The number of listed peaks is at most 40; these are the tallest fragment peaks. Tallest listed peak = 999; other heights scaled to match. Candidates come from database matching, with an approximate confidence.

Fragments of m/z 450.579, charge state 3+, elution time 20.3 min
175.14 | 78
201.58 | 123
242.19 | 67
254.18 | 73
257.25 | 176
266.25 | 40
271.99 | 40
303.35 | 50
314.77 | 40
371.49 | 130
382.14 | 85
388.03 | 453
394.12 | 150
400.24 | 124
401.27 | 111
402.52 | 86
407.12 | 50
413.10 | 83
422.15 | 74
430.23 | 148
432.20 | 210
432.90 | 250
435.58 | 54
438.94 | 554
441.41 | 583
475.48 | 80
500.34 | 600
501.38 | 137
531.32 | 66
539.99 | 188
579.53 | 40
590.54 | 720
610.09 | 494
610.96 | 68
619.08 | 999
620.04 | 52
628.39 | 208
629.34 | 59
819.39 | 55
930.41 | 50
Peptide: LGTERFDEVKR
Conf.: 0.99
Modifications: none
Elemental formula: C58H96N18O19
Calculated monoisotopic mass: 1348.7099 Da
Assignments:
175.14: y1
201.58: y3²⁺ or b4²⁺
254.18: b3-H2O
266.25: y4²⁺
303.35: y2
314.77: y5-H2O²⁺
394.12: y9³⁺
402.52: y3
413.10: y10³⁺
475.48: y7²⁺
531.32: y4
539.99: y8²⁺
579.53: b10-H2O²⁺
590.54: y9²⁺
610.09: y10-H2O²⁺
619.08: y10²⁺
628.39: y5-H2O
629.34: y5-H2O iso1
819.39: b7
930.41: b8-H2O

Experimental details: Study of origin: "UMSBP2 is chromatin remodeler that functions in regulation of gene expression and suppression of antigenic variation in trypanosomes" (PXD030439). Sample species: Trypanosoma brucei. Recorded for this sample: material: cell lysate; treatment: affinity pull-down with TbUMSBP2 bait; extract: high-salt eluate, SDS-PAGE gel band, tryptic digest. The digest was prepared with trypsin. MS2 spectra: CID, acquired on LTQ Orbitrap. Fragment m/z values are accurate only to about 0.5.